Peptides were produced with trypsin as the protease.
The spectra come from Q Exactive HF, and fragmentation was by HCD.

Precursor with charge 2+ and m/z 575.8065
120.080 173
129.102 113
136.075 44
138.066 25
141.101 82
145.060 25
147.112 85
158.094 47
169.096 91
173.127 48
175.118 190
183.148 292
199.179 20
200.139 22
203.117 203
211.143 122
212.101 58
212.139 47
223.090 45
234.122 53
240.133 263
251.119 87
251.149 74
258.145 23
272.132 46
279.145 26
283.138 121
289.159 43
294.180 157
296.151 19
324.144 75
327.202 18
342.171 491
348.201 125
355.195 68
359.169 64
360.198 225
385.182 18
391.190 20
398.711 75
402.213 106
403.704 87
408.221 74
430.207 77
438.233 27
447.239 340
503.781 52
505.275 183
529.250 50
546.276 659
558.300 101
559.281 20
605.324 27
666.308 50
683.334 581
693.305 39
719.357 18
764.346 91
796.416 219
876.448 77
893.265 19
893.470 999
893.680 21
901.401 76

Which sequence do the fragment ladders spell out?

Precursor at m/z 575.8065 and 2+, hence neutral mass 1149.598 Da.

y ions, from the C-terminus, starting at water plus a proton (19.018):
y1 175.118: +156.100 = R
y2 289.159: +114.041 = N
y3 360.198: +71.039 = A
y4 546.276: +186.078 = W
y5 683.334: +137.058 = H
y6 796.416: +113.082 = L/I
y7 893.470: +97.054 = P
MH+ minus the last y ion: 257.14 = tentatively A + W, or E + K, or R + T, order unknown

b ladder (N-terminus first), start = proton (1.007):
b2 145.060: +144.053 = tentatively G + S, order unknown
b3 258.145: +113.085 = L/I
b4 355.195: +97.050 = P

These singly charged ions give only part of the sequence: <144.053>LPLHWANR. Any L could be I.

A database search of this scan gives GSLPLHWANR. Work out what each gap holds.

- GS: calculated 144.053, observed 144.053
Calculated mass 1149.604 Da; observed 1149.598 Da.

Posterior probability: 0.99
Assignments: b2 at 145.06; y1-NH3 at 158.09; y1 at 175.12; LP-CO internal at 183.15; LP internal at 211.14; b3-H2O at 240.13; LH internal at 251.15; b3 at 258.15; y2-NH3 at 272.13; y2 at 289.16; HW-CO internal at 296.15; HW internal at 324.14; a4 at 327.20; y5++ at 342.17; PLH internal at 348.20; b4 at 355.20; y3 at 360.20; y6++ at 398.71; y7++ at 447.24; y8++ at 503.78; y4-NH3 at 529.25; y4 at 546.28; y5-NH3 at 666.31; y5 at 683.33; PLHWAN internal at 719.36; y6 at 796.42; y7-NH3 at 876.45; y7 at 893.47